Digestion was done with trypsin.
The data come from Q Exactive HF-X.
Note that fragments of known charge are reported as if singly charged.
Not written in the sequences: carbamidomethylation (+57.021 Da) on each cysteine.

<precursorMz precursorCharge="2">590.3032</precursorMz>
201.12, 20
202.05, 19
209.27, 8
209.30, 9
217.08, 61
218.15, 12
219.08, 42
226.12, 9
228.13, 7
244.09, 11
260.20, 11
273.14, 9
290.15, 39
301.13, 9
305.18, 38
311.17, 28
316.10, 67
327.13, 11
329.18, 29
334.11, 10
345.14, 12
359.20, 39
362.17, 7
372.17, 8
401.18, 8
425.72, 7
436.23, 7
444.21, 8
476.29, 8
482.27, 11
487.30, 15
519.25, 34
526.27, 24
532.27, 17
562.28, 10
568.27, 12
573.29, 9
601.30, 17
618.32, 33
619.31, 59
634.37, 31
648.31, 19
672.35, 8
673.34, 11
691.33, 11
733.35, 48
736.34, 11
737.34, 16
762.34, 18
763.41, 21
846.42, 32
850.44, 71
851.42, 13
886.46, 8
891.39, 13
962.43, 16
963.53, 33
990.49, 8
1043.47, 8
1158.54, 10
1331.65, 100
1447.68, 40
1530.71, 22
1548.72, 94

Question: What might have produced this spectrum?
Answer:
- SEISEFKPSR: 99%

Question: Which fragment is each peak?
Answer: y7 = 850.44 | b2 = 217.08 | y3 = 359.20 | y8 = 963.53 | y5 = 634.37 | y6 = 763.41 | y4 = 487.30 | y8 2+ = 482.27 | y7 2+ = 425.72

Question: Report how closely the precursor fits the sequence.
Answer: With a calculated m/z of 590.3039, the error comes to -1.1 ppm.